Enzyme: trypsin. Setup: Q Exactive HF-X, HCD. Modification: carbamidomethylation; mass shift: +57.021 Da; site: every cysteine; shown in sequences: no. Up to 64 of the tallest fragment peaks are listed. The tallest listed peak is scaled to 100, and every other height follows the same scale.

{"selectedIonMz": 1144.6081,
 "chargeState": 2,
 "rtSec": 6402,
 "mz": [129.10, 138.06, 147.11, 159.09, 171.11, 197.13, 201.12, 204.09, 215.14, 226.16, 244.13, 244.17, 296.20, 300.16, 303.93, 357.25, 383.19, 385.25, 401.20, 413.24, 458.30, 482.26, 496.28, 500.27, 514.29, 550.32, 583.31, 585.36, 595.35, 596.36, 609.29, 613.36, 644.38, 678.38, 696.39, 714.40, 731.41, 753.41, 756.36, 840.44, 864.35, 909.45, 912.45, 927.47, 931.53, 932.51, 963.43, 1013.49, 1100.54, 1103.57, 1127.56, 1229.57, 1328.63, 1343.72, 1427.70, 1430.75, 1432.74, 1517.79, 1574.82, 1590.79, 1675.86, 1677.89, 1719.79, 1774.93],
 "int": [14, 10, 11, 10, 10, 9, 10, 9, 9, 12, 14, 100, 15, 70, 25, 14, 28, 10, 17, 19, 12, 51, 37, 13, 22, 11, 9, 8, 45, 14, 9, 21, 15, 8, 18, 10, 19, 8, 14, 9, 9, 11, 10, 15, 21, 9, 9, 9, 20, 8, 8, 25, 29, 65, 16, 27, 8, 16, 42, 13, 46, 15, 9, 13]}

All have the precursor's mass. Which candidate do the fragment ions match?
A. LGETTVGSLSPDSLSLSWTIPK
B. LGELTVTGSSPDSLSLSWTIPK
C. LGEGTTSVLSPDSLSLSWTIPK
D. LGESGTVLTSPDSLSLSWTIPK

The answer is B, LGELTVTGSSPDSLSLSWTIPK. The b and y ion matches total 12 for A, 19 for B, 11 for C and 11 for D.

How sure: 99%
Matched peaks:
mz,ion
244.17,y2
300.16,b3
1343.72,y12
1675.86,y16
595.35,b6-H2O
1574.82,y15
496.28,b5-H2O
1430.75,y13
514.29,b5
931.53,y8
613.36,b6
413.24,b4
731.41,y6
696.39,b7-H2O
401.20,GELT internal
1517.79,y14
644.38,y5
927.47,b10-H2O
357.25,y3
129.10,y1-H2O
1774.93,y17
226.16,y2-H2O
458.30,y4
147.11,y1
385.25,a4
201.12,TV internal
171.11,b2
714.40,b7
159.09,imm W
215.14,LT internal
197.13,LT-H2O internal
840.44,b9-H2O
585.36,a6
753.41,b8-H2O